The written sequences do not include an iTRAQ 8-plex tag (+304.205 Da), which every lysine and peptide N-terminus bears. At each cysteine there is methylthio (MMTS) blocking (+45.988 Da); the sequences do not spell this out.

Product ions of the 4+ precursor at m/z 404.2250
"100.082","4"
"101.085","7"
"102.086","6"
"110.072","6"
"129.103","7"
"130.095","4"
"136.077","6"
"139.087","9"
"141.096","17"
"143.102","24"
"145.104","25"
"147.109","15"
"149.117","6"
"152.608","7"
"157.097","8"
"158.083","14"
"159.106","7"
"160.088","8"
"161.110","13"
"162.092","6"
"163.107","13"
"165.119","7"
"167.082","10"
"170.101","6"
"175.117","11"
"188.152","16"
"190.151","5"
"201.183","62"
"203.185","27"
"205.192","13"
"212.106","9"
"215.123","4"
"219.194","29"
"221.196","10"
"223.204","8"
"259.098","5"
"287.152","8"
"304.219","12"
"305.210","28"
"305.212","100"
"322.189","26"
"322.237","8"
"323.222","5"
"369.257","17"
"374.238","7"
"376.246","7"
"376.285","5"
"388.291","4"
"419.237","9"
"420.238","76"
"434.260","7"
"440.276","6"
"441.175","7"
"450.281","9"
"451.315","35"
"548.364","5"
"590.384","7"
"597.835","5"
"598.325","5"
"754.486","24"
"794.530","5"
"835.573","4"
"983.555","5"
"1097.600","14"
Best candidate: DPNNDFRK
Chance of being right: 99%
Modified residues: only the fixed ones
Explained intensity: 30%
Bond coverage: 5 of 7
Observed mass: 1612.871 Da
Residues the ladder does not order: N4-D5, F6-R7
Annotated peaks: [(305.212, "whole tag"), (420.238, "b1"), (451.315, "y1"), (754.486, "y3"), (1097.600, "y6"), (441.175, "int PNND"), (983.555, "y5"), (597.835, "y7 2+")]

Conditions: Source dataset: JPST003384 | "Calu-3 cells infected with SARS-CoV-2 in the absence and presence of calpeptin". The sample was obtained from Homo sapiens. Conditions of this sample: strain: Calu-3; material: cells. The protein sample was treated with trypsin for digestion. The experiment used TripleTOF 5600 as its mass spectrometer.